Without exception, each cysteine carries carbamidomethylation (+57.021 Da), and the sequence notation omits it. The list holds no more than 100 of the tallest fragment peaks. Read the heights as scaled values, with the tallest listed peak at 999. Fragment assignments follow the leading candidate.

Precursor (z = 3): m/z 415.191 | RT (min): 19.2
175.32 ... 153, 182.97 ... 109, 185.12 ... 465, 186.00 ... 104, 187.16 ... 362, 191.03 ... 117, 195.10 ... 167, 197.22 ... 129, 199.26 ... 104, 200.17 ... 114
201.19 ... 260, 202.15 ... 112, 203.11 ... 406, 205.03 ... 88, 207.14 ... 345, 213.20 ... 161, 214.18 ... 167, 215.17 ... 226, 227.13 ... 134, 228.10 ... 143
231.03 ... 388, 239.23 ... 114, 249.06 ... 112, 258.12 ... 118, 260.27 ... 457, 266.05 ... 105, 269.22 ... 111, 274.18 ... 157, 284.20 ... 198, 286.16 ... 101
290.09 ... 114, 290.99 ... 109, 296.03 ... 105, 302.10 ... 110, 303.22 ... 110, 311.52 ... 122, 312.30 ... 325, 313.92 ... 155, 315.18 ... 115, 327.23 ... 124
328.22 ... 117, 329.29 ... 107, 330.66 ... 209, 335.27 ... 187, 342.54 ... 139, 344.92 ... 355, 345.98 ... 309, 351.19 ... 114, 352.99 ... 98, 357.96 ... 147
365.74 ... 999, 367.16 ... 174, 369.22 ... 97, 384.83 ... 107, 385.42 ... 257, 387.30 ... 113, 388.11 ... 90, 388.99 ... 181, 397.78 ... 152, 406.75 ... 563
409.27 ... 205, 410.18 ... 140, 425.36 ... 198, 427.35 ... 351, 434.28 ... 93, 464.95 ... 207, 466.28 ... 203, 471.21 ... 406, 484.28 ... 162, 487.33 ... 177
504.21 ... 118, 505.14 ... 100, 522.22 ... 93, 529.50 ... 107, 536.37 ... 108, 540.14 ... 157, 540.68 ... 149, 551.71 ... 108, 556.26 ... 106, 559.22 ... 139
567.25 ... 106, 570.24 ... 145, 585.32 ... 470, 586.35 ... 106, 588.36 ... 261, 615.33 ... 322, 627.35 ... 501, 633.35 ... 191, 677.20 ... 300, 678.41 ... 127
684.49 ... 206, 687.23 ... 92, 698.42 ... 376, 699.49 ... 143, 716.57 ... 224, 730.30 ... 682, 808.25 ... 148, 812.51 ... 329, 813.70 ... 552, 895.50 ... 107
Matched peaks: 427.35 y3 +HDR; 627.35 y5 +SI; 698.42 y6 +A; 464.95 y8^2 +DD; 201.19 b2 +SI; 699.49 y6 isotope
Matches: {"SIDDDASIHDR": "secure"}
Theoretical neutral mass: 1242.5477 Da
Share of listed intensity explained: 9%
Bonds covered: 5 of 10
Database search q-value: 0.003
Protein: Protein timeless homolog (Timeless, Q9R1X4)
Species: Mus musculus
Stretches of unproven order: S1-I2, S7-I8, H9-R11

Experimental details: The sample under study is from Mus musculus. Conditions of this sample: material: oncogene-expressing (E1A, HRas G12V) mouse embryonic fibroblasts; genotype: Rnf144b knockdown (shRNA); medium: DMEM with 10% FBS. Protein digestion was performed with trypsin. Which instrument and fragmentation? Orbitrap Eclipse and HCD. The fragment scans are low resolution (about ±0.5 m/z).